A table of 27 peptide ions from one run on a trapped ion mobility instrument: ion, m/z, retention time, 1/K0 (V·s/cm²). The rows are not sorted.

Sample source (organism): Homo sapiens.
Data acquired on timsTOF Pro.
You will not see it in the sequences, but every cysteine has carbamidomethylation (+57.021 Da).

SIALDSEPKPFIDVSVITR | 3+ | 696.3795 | 78.5 min | 0.889
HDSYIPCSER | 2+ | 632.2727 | 24.8 min | 0.923
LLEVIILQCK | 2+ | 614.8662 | 72.9 min | 0.942
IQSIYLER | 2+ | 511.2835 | 41.9 min | 0.857
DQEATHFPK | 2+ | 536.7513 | 23.1 min | 0.875
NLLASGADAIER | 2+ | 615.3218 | 59.1 min | 0.926
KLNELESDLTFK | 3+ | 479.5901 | 53.0 min | 0.780
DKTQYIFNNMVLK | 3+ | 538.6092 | 63.5 min | 0.783
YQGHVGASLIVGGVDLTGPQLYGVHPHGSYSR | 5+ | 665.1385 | 66.1 min | 0.942
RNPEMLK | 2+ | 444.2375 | 11.2 min | 0.809
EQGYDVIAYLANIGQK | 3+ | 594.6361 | 90.1 min | 0.876
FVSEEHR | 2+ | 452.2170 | 2.7 min | 0.804
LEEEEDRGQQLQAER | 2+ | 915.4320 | 26.6 min | 1.067
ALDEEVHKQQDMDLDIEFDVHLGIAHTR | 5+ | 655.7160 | 69.1 min | 0.893
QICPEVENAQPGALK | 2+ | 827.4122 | 44.6 min | 1.047
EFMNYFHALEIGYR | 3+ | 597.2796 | 80.5 min | 0.850
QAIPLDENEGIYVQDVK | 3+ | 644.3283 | 63.8 min | 0.904
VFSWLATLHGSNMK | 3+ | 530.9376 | 66.1 min | 0.872
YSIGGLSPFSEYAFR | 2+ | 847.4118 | 83.3 min | 1.056
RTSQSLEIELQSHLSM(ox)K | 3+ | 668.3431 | 45.7 min | 0.947
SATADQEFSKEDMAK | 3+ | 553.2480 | 29.0 min | 0.850
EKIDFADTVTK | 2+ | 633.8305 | 39.5 min | 0.926
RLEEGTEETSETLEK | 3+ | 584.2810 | 29.1 min | 0.879
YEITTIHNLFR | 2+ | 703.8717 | 61.1 min | 1.028
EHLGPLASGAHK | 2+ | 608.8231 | 18.7 min | 0.912
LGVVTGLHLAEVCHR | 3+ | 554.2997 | 50.3 min | 0.850
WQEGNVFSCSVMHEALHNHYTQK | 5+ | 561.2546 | 55.4 min | 0.849